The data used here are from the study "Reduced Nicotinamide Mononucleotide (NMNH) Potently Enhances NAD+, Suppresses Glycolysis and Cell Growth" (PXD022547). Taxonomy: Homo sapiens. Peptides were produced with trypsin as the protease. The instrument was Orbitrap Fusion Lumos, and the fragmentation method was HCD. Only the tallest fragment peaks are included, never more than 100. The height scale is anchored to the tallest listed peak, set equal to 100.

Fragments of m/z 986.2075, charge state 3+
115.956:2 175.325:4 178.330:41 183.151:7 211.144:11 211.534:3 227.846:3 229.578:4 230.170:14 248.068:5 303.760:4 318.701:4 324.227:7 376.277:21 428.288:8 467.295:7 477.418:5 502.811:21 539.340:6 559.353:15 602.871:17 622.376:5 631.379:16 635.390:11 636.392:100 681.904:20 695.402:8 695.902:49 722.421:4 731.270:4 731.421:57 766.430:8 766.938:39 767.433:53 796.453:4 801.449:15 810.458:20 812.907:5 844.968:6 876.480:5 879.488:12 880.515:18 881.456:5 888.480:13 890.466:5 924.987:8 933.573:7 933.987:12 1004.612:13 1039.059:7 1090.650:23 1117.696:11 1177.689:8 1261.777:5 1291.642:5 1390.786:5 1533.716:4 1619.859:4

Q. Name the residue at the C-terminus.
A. Lysine, symbol K.

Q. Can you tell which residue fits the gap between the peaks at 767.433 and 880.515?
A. Delta = 113.082; match: leucine or isoleucine (L/I) (residue mass 113.084).

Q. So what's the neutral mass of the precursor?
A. Computed: 2955.601 Da. Method: (m/z − 1.00728) × 3.

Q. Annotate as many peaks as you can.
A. 183.151 (internal PI-CO) | 211.144 (internal PI) | 230.170 (whole tag) | 248.068 (internal SC[Carbamidomethyl]) | 318.701 (y3^2+) | 324.227 (internal PII) | 376.277 (y1) | 467.295 (b5^2+) | 502.811 (b6^2+) | 539.340 (y2) | 559.353 (b7^2+) | 602.871 (b8^2+) | 622.376 (b9-H2O^2+) | 631.379 (b9^2+) | 636.392 (y3) | 695.902 (b10^2+) | 722.421 (b11-H2O^2+) | 731.421 (b11^2+) | 766.938 (b12^2+) | 767.433 (y4) | 801.449 (b13-H2O^2+) | 810.458 (b13^2+) | 880.515 (y5) | 881.456 (b14-H2O^2+) | 890.466 (b14^2+) | 924.987 (b15-H2O^2+) | 933.573 (b5) | 933.987 (b15^2+) | 1004.612 (b6) | 1039.059 (b17^2+) | 1090.650 (y7) | 1117.696 (b7) | 1177.689 (y8) | 1390.786 (b10)

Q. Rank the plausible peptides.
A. [TMT6plex]-SK[TMT6plex]STAALSGEAASC[Carbamidomethyl]SPIIMPYK[TMT6plex]
Confidence: 0.99

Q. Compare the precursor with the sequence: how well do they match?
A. Using the theoretical m/z of 986.2079, one obtains an error of -0.4 ppm.

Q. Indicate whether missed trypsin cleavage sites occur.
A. 1, C-terminal to K2.

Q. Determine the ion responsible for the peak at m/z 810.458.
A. The peak at m/z 810.458 is assigned to b13^2+, which represents the first 13 residues (SKSTAALSGEAAS), charge 2+.

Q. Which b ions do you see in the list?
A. b5, b6, b7, b8, b9, b10, b11, b12, b13, b14, b15 and b17.